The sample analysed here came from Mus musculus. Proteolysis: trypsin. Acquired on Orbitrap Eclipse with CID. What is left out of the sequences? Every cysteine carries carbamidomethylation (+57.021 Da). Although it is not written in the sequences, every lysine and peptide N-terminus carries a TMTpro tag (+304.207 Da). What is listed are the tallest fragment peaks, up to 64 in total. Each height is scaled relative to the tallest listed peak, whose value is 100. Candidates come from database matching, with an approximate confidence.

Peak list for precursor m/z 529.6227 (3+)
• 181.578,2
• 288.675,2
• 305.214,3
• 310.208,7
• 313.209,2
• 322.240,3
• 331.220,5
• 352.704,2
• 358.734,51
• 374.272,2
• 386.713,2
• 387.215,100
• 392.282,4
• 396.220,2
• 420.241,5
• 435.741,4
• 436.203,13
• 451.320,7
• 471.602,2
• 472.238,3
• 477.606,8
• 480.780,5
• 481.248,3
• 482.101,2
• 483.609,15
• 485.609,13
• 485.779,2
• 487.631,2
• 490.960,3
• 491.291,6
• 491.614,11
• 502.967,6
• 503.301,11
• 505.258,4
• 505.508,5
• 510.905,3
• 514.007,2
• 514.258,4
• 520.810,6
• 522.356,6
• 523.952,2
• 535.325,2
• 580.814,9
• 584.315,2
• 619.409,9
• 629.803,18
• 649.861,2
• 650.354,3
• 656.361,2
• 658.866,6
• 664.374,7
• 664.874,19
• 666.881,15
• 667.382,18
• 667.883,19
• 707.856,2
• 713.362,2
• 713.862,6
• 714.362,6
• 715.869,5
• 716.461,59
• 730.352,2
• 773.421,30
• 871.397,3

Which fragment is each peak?
- 451.320: y1
- 522.356: y2
- 619.409: y3
- 310.208: y3²⁺
- 716.461: y4
- 358.734: y4²⁺
- 584.315: y7²⁺
- 420.241: b1
- 288.675: b2²⁺
- 352.704: b3²⁺
- 871.397: b4
- 436.203: b4²⁺
- 535.325: y7-H3PO4²⁺
- 773.421: b4-H3PO4
- 387.215: b4-H3PO4²⁺
- 435.741: b5-H3PO4²⁺
- 523.952: precursor-NH3³⁺
- 305.214: whole tag

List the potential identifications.
DRQS[Phospho]PPAK
How sure: 99%

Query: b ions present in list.
b1, b2, b3 and b4.

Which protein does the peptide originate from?
Zinc finger CCCH domain-containing protein 18 (Zc3h18, Q0P678), residues 835 to 842.

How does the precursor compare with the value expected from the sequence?
Error -0.7 ppm vs. calculated m/z 529.6231.